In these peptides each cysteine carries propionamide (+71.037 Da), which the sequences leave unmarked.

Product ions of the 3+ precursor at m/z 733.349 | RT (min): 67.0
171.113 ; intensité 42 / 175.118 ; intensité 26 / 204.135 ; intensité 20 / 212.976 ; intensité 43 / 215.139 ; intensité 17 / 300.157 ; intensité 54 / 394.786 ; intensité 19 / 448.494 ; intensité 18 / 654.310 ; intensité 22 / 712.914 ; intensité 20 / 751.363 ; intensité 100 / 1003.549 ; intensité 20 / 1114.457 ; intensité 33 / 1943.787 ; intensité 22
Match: AVEILAQEMVTDM[+15.9949]PSSFEGK
Probability: 0.75
Alternative assignments: AVEILAQEM[+15.9949]VTDMPSSFEGK, probability 0.10
Protein match: Sterol carrier protein 2 (SCP2, P07857)
Residues: 250-269
Organism: Bos taurus
Peak annotations (best match):
mz,ion
171.11,b2
204.14,y2
300.16,b3
654.31,y6
751.36,y7

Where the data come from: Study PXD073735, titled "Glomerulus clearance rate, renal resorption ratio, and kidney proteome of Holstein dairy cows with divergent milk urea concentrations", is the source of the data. The sample derives from Bos taurus. Experimental condition: strain: German Holstein; material: kidney cortex and medulla; medium: total mixed ration, 15% crude protein. Peptides were produced with trypsin as the protease. Data acquired on Q Exactive HF.